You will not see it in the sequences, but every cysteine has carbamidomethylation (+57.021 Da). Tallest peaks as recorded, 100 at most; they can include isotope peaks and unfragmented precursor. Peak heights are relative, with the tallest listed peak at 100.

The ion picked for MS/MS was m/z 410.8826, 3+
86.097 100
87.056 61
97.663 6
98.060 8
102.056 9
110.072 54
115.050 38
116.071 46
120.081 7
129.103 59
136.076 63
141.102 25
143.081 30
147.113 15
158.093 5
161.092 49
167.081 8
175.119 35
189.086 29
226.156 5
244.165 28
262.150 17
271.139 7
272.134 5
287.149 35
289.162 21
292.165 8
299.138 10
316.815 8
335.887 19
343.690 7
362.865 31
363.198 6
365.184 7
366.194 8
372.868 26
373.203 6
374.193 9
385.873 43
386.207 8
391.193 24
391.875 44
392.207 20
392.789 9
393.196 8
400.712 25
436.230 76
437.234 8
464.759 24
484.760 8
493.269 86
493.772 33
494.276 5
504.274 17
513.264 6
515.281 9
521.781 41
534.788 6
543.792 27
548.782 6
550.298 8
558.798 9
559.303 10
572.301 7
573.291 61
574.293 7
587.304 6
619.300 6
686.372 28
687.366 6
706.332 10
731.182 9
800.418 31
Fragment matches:
* 86.097 = immonium L/I
* 87.056 = immonium N
* 110.072 = immonium H
* 120.081 = immonium F
* 158.093 = y1-NH3+
* 161.092 = a2+
* 175.119 = y1+
* 189.086 = b2+
* 272.134 = y2-NH3+
* 287.149 = y4++
* 289.162 = y2+
* 343.690 = y5++
* 400.712 = y6++
* 436.230 = y3+
* 437.234 = y3+ 13C
* 513.264 = y7-NH3++
* 521.781 = y7++
* 572.301 = y8++
* 573.291 = y4+
* 574.293 = y4+ 13C
* 686.372 = y5+
* 800.418 = y6+
Possible identities:
* STK(+114.04)NLHFNR - 99%
Mods: a diglycine remnant of ubiquitin on K3; Monoisotopic mass: 1229.6265 Da; Matched intensity: 43%; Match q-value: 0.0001; Protein's organism: Mus musculus

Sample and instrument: Taxon: Mus musculus. Recorded for this sample: material: macrophages; treatment: vehicle (PBS); extract: K-ε-GG ubiquitin remnant peptide enrichment. The protein sample was treated with trypsin for digestion. Instrument = Q Exactive; fragmentation = HCD.